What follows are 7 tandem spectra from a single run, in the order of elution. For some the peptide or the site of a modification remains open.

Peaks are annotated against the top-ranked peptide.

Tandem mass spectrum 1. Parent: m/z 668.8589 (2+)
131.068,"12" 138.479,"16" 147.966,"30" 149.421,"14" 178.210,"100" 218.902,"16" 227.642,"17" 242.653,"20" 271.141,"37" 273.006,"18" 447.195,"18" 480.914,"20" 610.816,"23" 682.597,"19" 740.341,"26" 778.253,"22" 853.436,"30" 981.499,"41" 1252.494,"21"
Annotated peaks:
740.341	y6
853.436	y7 +I
981.499	y8 +Q
Peptide candidates: {"LK(gg)QIYTAEEK": "high"}
Calculated monoisotopic mass: 1335.7034 Da; Order not fixed by the main ion series: L1-K2, Y5-K10

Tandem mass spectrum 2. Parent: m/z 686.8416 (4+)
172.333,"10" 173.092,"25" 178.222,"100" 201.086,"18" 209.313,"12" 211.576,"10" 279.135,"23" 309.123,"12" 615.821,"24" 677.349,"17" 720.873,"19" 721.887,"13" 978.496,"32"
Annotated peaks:
615.821	y11++
978.496	y17++
201.086	b2 +AE
173.092	a2
Peptide candidates: {"AEDSIC(cam)LADSK(gg)PLPHQNVTNHVGK": "low"}

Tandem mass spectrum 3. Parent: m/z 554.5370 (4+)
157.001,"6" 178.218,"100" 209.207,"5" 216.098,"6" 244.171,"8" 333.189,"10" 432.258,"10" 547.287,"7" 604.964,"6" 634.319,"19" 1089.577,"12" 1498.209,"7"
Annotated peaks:
333.189	y3 +ASR
432.258	y4 +V
547.287	y5 +D
634.319	y6 +S
Peptide candidates: {"K(gg)YSIFTEKDEILSDVASR": "very low", "KYSIFTEK(gg)DEILSDVASR": "very low"}
Localization is not certain.

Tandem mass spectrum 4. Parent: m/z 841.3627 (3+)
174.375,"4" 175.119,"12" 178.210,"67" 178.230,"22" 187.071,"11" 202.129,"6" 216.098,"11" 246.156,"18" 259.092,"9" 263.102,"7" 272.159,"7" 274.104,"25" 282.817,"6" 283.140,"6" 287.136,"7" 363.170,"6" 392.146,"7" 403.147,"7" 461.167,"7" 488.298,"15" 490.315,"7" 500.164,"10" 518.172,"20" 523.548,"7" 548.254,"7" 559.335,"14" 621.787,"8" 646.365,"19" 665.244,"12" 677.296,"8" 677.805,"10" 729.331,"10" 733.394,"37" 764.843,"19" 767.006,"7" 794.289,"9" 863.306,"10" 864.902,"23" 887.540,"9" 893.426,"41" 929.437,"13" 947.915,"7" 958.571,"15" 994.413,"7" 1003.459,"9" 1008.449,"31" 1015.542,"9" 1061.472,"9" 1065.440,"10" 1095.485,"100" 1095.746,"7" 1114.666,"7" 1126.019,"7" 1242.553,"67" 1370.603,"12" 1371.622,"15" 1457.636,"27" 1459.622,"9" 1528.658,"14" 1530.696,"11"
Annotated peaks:
175.119	y1 +R
246.156	y2 +A
488.298	y3 +K(gg)
559.335	y4 +A
646.365	y5 +S
733.394	y6 +S
893.426	y7 +C(cam)
1008.449	y8 +D
1095.485	y9 +S
548.254	y9++
1242.553	y10 +F
621.787	y10++
1370.603	y11 +Q
1457.636	y12 +S
729.331	y12++
1528.658	y13 +A
764.843	y13++
864.902	y15++ +SL
929.437	y16++ +E
274.104	b3 +SGE
403.147	b4 +E
518.172	b5 +D
665.244	b6 +F
794.289	b7 +E
994.413	b9 +SL
1065.440	b10 +A
677.296	y11-NH3++
500.164	b5-H2O
863.306	b8-H2O
187.071	internal-GE
216.098	internal-SQ
259.092	internal-EE
263.102	internal-DF
272.159	internal-SLA
287.136	internal-ASQ
363.170	internal-SQF
392.146	internal-EDF
Peptide candidates: {"SGEEDFESLASQFSDC(cam)SSAK(gg)AR": "very high"}
Calculated monoisotopic mass: 2521.0663 Da; Order not fixed by the main ion series: S1-E3, S8-L9

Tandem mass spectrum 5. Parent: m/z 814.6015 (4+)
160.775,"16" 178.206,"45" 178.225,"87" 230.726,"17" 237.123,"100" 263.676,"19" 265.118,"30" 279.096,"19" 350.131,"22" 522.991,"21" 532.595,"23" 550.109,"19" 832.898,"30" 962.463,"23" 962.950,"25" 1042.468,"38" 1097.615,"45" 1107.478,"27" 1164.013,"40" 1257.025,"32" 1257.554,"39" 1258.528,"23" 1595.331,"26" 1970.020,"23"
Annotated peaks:
962.463	y14++
1042.468	y15++ +C(cam)
1164.013	y17++ +NE
265.118	b2 +TY
237.123	a2
Peptide candidates: {"TYADYESVNEC(cam)MEGVC(cam)KMYEEHLK(gg)R": "low", "TYADYESVNEC(cam)MEGVC(cam)K(gg)MYEEHLKR": "very low"}
Localization is not certain.

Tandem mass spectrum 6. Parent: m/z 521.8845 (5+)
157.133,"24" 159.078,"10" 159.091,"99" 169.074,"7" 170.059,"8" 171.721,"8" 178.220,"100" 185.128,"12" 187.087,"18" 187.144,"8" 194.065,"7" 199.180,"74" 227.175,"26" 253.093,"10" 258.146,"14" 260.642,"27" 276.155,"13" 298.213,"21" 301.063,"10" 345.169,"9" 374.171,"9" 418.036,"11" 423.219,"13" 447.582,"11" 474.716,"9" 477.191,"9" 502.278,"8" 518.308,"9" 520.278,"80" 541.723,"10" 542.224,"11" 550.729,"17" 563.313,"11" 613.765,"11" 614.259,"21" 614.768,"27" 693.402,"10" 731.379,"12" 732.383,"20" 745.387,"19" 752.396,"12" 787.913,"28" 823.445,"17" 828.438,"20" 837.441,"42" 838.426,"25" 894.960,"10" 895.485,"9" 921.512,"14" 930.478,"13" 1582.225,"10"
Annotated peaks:
276.155	y2 +EK
423.219	y3 +F
520.278	y4 +P
260.642	y4++
895.485	y15++
732.383	y18+++ +YNQ
227.175	b2 +LL
298.213	b3 +A
258.146	y2-H2O
345.169	y5-NH3++
199.180	a2
374.171	internal-PFE
159.091	immonium W
Peptide candidates: {"LLALYNQGHIKPHIDSVWPFEK": "high"}
Calculated monoisotopic mass: 2604.3853 Da; Order not fixed by the main ion series: Y5-Q7, G8-W18, E21-K22

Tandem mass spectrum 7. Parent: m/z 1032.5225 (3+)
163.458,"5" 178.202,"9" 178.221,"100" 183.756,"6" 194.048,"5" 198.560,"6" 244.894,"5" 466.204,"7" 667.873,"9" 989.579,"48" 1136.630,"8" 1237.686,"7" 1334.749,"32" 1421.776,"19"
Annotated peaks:
989.579	y8
1136.630	y9 +F
1237.686	y10 +T
1334.749	y11 +P
667.873	y11++
1421.776	y12 +S
Peptide candidates: {"TDTAK(gg)SLAESLDQAESPTFPYLNTLLR": "low"}

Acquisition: Taxonomy: Homo sapiens. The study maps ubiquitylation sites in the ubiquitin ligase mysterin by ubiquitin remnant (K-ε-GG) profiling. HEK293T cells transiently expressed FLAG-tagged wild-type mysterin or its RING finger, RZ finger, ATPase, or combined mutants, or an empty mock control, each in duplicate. Digestion: trypsin. These are HCD spectra acquired on Orbitrap Fusion Lumos.